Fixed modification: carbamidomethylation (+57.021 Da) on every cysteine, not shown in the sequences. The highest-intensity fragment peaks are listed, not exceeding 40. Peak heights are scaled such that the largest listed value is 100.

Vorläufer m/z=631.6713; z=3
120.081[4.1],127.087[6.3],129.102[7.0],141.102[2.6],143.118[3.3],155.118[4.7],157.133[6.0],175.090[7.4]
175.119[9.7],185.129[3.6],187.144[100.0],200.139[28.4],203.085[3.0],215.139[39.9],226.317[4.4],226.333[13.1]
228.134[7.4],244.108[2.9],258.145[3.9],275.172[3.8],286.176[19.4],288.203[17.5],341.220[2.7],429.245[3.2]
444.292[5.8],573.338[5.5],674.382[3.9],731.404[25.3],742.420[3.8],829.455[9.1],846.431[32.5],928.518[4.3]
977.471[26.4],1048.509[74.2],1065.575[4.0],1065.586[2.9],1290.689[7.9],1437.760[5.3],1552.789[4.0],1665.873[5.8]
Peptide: NILDFPQHVSPNKDIR
How sure: firm
Alternatives: n/a
PTMs: none; Molecular formula: C84H133N25O25; Precursor mass error: +0.9 ppm; Share of listed intensity explained: 22%; Bond coverage: 10 of 15; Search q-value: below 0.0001; From protein: Thimet oligopeptidase (Thop1, P24155); Residues: 80-95; Taxon: Rattus norvegicus; Neutral mass: 1891.992 Da; Residues the ladder does not order: N1-I2, P6-Q7, P11-D14
Peak annotations: a2 200.139; y2 288.203; y1 175.119; y7 829.455; y11 1290.689; b2 228.134; y14 1665.873; y12 1437.760; y8 928.518; imm. F 120.081; y13 1552.789; y9 1065.575; y6 742.420; b3 341.220

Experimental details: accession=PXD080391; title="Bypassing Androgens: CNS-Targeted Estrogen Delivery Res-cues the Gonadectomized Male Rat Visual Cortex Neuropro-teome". This one is from Rattus norvegicus. Recorded for this sample: strain: Brown Norway; material: visual cortex; treatment: orchiectomy. Digest: trypsin. Spectra from Orbitrap Exploris 480.